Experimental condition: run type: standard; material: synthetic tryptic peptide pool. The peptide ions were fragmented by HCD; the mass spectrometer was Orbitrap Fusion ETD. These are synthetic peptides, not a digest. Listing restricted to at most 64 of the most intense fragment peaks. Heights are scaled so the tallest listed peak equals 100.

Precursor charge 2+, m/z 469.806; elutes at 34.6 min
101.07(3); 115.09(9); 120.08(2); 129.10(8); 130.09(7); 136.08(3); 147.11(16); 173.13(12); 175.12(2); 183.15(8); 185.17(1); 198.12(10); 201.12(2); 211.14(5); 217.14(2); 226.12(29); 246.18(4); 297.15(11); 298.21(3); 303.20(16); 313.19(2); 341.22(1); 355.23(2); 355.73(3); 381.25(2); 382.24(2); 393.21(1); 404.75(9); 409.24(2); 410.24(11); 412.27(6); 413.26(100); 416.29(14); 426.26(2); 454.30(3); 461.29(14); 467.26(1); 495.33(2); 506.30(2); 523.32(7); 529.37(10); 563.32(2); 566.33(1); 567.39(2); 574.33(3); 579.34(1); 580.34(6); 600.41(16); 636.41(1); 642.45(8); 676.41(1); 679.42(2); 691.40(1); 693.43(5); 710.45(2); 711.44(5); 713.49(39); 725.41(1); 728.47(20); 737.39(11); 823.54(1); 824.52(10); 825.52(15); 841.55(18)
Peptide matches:
  PQALIIGVK (0.50)
  PQAIIIGVK (0.50)
Measured neutral mass: 937.597 Da
Assigned peaks (best match): 101.07: Imm-Q | 129.10: y1-18 | 130.09: y1-17 | 147.11: y1 | 198.12: a2 | 226.12: b2 | 246.18: y2 | 297.15: b3 | 298.21: int(ALI) | 303.20: y3 | 313.19: int(QAL) | 382.24: a4 | 393.21: b4-17 | 410.24: b4 | 416.29: y4 | 461.29: precursor-17^2+ | 495.33: a5 | 506.30: b5-17 | 523.32: b5 | 529.37: y5 | 636.41: b6 | 642.45: y6 | 676.41: b7-17 | 693.43: b7 | 713.49: y7 | 824.52: y8-17 | 841.55: y8